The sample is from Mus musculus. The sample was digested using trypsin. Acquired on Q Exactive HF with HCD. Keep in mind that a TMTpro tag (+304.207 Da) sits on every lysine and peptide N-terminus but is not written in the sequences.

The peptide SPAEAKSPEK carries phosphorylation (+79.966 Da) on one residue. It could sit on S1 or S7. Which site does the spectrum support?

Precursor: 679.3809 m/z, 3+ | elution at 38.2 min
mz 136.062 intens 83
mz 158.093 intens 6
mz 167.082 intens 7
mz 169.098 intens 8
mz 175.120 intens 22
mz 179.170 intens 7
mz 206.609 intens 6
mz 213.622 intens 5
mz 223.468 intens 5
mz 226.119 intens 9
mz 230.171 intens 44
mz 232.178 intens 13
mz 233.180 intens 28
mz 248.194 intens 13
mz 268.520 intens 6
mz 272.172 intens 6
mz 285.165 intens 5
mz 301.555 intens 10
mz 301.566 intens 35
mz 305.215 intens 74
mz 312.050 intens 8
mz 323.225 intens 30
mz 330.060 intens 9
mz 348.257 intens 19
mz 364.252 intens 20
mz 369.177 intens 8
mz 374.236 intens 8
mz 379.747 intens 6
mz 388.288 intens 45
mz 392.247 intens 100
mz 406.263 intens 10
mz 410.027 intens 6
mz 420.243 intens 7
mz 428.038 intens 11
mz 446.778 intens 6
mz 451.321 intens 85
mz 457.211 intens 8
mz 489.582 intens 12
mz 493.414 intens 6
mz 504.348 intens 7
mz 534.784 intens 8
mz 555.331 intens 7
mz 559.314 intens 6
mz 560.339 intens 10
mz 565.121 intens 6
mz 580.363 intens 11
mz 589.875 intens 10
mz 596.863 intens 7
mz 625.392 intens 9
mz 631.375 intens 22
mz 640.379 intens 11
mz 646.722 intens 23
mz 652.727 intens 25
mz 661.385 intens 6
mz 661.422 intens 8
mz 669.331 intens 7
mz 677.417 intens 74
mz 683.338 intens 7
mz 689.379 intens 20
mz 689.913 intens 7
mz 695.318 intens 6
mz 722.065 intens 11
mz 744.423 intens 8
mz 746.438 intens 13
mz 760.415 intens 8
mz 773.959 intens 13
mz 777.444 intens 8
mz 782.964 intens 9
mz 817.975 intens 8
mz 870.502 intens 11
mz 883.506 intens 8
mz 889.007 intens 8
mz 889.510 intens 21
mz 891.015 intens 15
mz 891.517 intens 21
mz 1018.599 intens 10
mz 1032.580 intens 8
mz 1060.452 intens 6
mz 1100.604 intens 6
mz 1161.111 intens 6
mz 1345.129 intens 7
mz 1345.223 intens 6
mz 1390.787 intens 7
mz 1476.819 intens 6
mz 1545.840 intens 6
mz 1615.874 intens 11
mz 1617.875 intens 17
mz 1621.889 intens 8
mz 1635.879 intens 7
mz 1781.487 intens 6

The modified residue is S7: SPAEAKS(ph)PEK. The observation of b1 at 392.247, b3 at 560.339 and b4 at 689.379 is consistent with S7 and inconsistent with S1.

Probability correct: 99%
Assigned peaks:
305.215: tag ion
364.252: a1
369.177: internal PAEA
392.247: b1
451.321: y1
560.339: b3
580.363: y2
589.875: y5-H3PO4 2+
596.863: b6 2+
625.392: y6-H3PO4 2+
631.375: b7-H3PO4 2+
646.722: precursor-H3PO4 3+
661.385: a4
677.417: y3
689.379: b4
689.913: y7-H3PO4 2+
744.423: b9-H3PO4 2+
746.438: y4-H3PO4
760.415: b5
773.959: y9-H3PO4 2+